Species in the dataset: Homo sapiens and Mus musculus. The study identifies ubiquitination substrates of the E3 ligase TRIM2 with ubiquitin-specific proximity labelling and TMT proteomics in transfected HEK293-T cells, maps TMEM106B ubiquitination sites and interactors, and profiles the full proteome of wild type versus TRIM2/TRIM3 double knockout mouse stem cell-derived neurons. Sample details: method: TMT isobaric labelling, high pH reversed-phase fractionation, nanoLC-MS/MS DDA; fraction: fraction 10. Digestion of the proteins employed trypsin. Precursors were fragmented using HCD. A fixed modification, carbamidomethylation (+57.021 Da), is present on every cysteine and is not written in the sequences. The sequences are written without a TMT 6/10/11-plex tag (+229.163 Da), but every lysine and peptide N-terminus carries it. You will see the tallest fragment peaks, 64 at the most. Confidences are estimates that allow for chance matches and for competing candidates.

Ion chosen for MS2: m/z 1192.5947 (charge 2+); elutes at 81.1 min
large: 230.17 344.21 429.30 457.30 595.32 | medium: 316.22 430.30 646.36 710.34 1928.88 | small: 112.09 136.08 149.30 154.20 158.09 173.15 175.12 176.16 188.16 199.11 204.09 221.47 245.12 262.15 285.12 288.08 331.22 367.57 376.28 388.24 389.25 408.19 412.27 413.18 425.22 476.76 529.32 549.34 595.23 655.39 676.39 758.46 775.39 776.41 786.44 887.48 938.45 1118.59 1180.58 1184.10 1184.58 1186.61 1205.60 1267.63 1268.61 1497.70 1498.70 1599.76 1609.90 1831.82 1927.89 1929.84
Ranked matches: {"NLPTMTTESLEIDDGLYSR": 0.99}
Modifications: only the fixed ones
Precursor mass error: -1.3 ppm
Explained intensity: 71%
Bond coverage: 13 of 18
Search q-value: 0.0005
Protein match: Ubiquitin-like modifier-activating enzyme 6 (Uba6, Q8C7R4)
Location: 28-46
Protein's organism: Mus musculus
Precursor neutral mass: 2383.175 Da
Ion assignments:
112.09  imm R-NH3
136.08  imm Y
158.09  y1-NH3
175.12  y1
199.11  internal PT
230.17  whole tag
245.12  y2-NH3
262.15  y2
288.08  internal DDG
316.22  a1
344.21  b1
408.19  y3-NH3
425.22  y3
429.30  a2
457.30  b2
595.32  y5
655.39  b4
710.34  y6
786.44  b5
887.48  b6
938.45  y8
1180.58  y10
1267.63  y11
1497.70  y13
1927.89  y17